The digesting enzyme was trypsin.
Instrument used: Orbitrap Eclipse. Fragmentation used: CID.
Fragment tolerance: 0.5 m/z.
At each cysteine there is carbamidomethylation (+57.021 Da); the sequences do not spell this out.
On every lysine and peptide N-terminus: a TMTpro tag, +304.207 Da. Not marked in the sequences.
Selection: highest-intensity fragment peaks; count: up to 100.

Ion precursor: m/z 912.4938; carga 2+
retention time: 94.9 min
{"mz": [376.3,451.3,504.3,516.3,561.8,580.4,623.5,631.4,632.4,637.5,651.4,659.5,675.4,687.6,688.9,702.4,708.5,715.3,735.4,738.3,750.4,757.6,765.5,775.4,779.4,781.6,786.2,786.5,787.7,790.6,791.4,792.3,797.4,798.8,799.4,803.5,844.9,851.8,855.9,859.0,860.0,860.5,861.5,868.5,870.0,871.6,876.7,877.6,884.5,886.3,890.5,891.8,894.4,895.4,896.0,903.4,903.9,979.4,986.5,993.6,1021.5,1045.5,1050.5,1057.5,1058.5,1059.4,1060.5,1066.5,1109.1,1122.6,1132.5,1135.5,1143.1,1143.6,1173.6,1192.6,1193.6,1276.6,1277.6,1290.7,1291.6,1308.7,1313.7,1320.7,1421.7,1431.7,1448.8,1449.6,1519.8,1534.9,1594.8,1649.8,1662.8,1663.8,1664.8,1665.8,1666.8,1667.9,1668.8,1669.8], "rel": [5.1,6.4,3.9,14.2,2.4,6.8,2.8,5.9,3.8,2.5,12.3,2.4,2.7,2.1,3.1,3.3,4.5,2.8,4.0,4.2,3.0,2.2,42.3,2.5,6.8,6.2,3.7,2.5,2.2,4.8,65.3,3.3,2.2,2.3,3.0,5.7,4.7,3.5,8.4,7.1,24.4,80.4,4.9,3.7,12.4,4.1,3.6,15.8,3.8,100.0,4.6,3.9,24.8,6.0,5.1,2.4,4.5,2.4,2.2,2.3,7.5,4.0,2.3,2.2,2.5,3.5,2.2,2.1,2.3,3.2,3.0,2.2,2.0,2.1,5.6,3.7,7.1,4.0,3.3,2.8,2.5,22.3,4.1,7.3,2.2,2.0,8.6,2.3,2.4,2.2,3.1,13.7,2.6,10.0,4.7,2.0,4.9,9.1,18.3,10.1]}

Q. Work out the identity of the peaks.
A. 516.3 [y4], 631.4 [y5], 702.4 [y6], 803.5 [y7], 1045.5 [y9], 1173.6 [y10], 1320.7 [y11], 1448.8 [y12], 376.3 [b1], 504.3 [b2], 651.4 [b3], 779.4 [b4], 1021.5 [b6], 1122.6 [b7], 1193.6 [b8], 1308.7 [b9], 1421.7 [b10], 1534.9 [b11], 1649.8 [b12], 1431.7 [y12-NH3], 890.5 [b5-H2O], 1290.7 [b9-H2O], 623.5 [a3], 993.6 [a6], 1449.6 [y12 isotope]

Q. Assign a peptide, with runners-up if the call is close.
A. AQFQELTADLLDR
Chance of being right: 99%

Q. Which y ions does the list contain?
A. y4, y5, y6, y7, y9, y10, y11 and y12.